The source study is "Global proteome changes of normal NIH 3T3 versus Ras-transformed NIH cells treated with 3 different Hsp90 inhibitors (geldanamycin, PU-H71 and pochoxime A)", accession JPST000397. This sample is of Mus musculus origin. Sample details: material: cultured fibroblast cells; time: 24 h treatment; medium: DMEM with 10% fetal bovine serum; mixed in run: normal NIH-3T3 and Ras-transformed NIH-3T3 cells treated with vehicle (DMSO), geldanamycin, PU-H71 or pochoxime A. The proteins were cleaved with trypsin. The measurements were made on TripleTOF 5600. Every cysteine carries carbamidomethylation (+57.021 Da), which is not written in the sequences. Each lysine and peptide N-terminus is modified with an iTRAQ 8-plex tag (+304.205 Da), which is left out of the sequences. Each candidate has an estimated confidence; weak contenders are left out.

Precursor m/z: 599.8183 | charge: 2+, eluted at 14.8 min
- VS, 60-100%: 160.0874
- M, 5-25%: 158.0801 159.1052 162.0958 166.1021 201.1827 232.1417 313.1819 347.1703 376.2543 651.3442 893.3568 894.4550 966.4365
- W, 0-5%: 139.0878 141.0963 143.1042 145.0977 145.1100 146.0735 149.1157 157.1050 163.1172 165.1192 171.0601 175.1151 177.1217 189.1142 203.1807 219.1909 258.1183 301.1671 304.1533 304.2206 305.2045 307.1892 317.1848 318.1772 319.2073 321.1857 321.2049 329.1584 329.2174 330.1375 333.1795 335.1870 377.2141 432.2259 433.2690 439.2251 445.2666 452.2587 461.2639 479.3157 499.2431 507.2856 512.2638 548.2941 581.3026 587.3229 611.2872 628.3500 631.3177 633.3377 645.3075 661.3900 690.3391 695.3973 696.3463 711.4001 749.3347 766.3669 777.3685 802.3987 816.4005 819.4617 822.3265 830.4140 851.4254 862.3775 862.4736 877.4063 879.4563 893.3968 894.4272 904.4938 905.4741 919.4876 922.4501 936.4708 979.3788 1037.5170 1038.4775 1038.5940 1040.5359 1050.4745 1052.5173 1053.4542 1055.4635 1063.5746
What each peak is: y1 (175.1151) | y5 (651.3442) | y6 (766.3669) | b1 (433.2690) | b2 (548.2941) | y5-H2O (633.3377) | y6-NH3 (749.3347)
Rank 1: QDLAYER (confidence 90%)
PTMs: only the fixed ones
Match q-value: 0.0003
Organism: Mus musculus
Residues whose order the peaks leave open: L3-E6